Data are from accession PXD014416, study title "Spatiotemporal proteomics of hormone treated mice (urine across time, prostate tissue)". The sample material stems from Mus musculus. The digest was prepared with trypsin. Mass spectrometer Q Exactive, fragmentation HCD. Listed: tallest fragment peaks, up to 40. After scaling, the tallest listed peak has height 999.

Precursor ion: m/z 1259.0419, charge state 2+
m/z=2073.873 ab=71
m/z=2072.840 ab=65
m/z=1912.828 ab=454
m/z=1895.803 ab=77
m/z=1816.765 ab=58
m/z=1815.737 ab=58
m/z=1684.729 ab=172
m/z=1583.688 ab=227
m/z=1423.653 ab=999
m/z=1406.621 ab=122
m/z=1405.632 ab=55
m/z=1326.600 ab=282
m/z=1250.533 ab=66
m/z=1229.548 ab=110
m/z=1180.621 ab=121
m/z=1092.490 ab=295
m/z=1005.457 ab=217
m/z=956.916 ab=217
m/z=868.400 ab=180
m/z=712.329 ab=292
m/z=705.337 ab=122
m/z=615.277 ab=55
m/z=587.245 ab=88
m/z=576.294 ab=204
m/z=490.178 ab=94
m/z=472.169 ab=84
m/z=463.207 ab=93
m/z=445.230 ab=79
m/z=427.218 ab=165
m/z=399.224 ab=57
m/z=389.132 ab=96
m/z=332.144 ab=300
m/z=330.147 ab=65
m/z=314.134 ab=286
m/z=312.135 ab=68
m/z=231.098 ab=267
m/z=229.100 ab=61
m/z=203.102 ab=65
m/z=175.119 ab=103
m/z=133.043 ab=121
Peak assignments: {"y1+": 175.119, "y3+": 463.207, "y4+": 576.294, "y5+": 705.337, "y6+": 868.400, "y7+": 1005.457, "y8+": 1092.490, "y9+": 1229.548, "y10+": 1326.600, "y11+": 1423.653, "y11++": 712.329, "y12+": 1583.688, "y13+": 1684.729, "y15+": 1912.828, "y15++": 956.916, "y16+": 2072.840, "b2+": 231.098, "b3+": 332.144, "b4+": 445.230, "y11-H2O+": 1405.632, "y11-NH3+": 1406.621, "y15-NH3+": 1895.803, "b3-H2O+": 314.134, "b4-H2O+": 427.218, "b5-H2O+": 587.245, "a2+": 203.102, "precursor-NH3++": 1250.533, "int(PM)": 229.100, "int(PMT-H2O)": 312.135, "int(PMT)": 330.147, "int(C(+57.02)PM)": 389.132, "int(C(+57.02)PMT)": 490.178, "Imm-C(cam)": 133.043}
Best match: TETLC(+57.02)PMTC(+57.02)PPHSHYELC(+57.02)QR - secure
Elemental formula: C104H161N31O34S4; Share of listed intensity explained: 92%; Protein match: Mucin-2 (Fcgbpl1, E9PVG8); Residues: 710-729; Taxon: Mus musculus